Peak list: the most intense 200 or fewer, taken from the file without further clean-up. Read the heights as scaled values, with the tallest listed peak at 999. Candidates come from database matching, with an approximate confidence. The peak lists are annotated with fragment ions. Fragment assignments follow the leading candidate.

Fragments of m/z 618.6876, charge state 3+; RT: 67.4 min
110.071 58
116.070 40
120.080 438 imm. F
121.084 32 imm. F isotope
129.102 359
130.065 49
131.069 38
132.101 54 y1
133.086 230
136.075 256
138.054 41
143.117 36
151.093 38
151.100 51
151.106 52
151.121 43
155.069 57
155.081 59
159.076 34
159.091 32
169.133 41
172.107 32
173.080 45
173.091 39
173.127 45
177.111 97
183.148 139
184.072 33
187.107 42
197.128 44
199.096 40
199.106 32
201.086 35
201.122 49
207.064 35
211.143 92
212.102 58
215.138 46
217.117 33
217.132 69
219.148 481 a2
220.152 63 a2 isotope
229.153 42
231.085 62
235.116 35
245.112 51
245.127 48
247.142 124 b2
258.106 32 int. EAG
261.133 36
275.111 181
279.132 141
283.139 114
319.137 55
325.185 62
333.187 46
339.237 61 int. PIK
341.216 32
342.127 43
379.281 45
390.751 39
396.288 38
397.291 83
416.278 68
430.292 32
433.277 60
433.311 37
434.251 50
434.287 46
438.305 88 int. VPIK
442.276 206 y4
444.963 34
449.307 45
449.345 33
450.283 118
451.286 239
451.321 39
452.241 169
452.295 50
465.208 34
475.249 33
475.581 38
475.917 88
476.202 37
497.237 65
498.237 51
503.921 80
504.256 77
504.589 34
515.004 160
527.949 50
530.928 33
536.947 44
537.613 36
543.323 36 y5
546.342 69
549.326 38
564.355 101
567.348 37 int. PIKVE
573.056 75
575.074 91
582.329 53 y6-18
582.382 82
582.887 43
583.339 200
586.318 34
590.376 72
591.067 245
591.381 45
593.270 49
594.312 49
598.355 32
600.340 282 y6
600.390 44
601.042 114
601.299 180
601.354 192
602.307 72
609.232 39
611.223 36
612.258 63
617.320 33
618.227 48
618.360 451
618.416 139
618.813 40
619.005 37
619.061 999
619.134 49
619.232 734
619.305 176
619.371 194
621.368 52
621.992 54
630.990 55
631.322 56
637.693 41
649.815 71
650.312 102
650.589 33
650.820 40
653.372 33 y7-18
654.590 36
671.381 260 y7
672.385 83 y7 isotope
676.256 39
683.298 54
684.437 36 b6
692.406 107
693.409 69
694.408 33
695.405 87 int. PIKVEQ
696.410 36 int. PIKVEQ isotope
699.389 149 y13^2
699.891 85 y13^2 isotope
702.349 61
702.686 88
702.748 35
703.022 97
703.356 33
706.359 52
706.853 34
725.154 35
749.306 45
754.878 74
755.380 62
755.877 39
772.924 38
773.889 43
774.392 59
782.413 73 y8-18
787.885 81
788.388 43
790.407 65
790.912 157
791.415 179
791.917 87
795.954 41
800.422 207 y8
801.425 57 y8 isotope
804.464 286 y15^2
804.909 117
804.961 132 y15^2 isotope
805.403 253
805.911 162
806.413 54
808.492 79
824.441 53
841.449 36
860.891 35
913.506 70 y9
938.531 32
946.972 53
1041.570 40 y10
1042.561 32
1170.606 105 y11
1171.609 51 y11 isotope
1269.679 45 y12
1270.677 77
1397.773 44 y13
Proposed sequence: FVPIKVEQIEAGTPGRL [99%]
Formula: C85H140N22O24
Share of listed intensity explained: 22%
Backbone bonds with an ion: 12 of 16

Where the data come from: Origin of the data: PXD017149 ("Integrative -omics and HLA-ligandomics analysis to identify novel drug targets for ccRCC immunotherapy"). Source organism: Homo sapiens. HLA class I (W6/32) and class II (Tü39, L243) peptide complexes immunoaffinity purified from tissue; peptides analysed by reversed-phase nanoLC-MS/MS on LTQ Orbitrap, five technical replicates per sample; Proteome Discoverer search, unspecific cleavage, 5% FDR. Digestion protocol: none (no protease). The peptide ions were fragmented by HCD; the mass spectrometer was LTQ Orbitrap.